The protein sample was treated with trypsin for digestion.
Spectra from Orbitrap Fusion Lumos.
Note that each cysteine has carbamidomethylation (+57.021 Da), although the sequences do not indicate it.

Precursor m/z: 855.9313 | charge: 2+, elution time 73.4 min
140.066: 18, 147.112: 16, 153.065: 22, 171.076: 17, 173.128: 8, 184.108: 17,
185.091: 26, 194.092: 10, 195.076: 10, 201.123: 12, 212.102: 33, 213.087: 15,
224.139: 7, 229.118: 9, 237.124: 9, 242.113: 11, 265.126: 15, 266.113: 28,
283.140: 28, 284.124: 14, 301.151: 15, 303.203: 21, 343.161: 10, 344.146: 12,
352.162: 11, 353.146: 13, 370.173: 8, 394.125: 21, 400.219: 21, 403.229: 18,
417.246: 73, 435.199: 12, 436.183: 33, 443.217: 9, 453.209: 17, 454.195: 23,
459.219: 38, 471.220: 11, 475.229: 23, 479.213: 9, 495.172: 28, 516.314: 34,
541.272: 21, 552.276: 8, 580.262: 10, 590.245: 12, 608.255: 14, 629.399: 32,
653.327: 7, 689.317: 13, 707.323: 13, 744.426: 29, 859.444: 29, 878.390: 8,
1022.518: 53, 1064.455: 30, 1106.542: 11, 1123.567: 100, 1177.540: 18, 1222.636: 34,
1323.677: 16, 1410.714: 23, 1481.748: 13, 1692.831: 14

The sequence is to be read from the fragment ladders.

The precursor, m/z 855.9313 with charge state 2+, has neutral mass 1709.848 Da.

y series, read from the C-terminus, starting from water plus a proton (19.018):
y1 147.112: +128.094 = K
y? 303.203: +156.091 = a gap consistent with R, or G + V
y? 417.246: +114.043 = N
y? 516.314: +99.068 = V
y? 629.399: +113.085 = L/I
y? 744.426: +115.027 = D
y? 859.444: +115.018 = D
y? 1022.518: +163.074 = Y
y? 1123.567: +101.049 = T
y? 1222.636: +99.069 = V
y? 1323.677: +101.041 = T
y? 1410.714: +87.037 = S
y? 1481.748: +71.034 = A
MH+ minus the last y ion: 229.11 = a gap consistent with Q + T

That gives <229.11>ASTVTYDDLVN<156.091>K; these steps do not settle the rest. Leu and Ile weigh the same, so both are written L.

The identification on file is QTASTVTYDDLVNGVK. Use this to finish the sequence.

229.11 Da is QT, whose residues add up to 229.106.
156.091 Da is GV, whose residues add up to 156.090.
Peptide mass: 1709.847 Da (calculated).

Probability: 99%
Interpreted peaks: y1 147.112 | internal TV-CO 173.128 | internal TV 201.123 | b2-H2O 212.102 | b2-NH3 213.087 | internal DL 229.118 | b3-H2O 283.140 | b3-NH3 284.124 | b3 301.151 | y3 303.203 | internal DDL 344.146 | b4-H2O 370.173 | internal YDD 394.125 | y4-NH3 400.219 | y4 417.246 | internal DDLV 443.217 | b5-H2O 471.220 | internal VTYD 479.213 | internal TYDD 495.172 | y5 516.314 | y6 629.399 | y7 744.426 | y8 859.444 | y9 1022.518 | b10-H2O 1064.455 | y10-NH3 1106.542 | y10 1123.567 | b11-H2O 1177.540 | y11 1222.636 | y12 1323.677 | y13 1410.714 | y14 1481.748